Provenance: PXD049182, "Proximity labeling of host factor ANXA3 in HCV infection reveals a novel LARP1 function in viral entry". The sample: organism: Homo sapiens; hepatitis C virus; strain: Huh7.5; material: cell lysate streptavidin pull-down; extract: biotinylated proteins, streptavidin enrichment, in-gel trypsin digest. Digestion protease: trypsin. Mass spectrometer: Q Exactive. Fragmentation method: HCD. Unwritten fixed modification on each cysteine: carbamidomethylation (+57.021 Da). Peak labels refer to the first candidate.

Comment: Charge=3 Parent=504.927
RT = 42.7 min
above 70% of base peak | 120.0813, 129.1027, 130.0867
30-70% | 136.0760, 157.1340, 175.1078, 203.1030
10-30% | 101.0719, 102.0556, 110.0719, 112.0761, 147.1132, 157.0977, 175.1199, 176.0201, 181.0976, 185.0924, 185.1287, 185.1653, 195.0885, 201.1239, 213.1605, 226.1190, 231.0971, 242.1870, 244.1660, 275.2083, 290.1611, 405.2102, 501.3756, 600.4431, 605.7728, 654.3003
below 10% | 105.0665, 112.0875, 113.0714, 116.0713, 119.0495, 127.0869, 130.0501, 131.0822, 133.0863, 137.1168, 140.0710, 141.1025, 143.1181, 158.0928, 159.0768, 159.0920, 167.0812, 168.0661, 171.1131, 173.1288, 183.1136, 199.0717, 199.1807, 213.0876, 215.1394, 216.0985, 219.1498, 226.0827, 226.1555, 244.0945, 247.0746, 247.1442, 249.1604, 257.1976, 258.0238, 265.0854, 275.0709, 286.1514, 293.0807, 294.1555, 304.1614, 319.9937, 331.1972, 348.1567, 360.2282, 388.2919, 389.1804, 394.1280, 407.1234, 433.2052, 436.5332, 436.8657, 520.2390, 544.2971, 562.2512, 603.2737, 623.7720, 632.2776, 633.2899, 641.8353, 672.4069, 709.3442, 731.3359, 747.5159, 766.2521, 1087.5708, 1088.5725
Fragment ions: 102.06 [imm. E], 120.08 [imm. F], 129.10 [y1-H2O], 130.09 [y1-NH3], 147.11 [y1], 203.10 [a2], 213.09 [b2-H2O], 231.10 [b2], 257.20 [y2-H2O], 275.21 [y2], 360.23 [int FVL], 388.29 [y3], 394.13 [b3], 407.12 [int M[+31.9898]EN], 501.38 [y4], 600.44 [y5], 641.84 [y10(2+)], 747.52 [y6], 766.25 [b6]
Potential peptides:
* TEM[+31.9898]ENEFVLIKK 90%
Modifications: dioxidation on M3; Calculated monoisotopic mass: 1511.7541 Da; Backbone bonds with an ion: 8 of 11; Observed mass: 1511.759 Da; Stretches of unproven order: T1-E2, E4-E6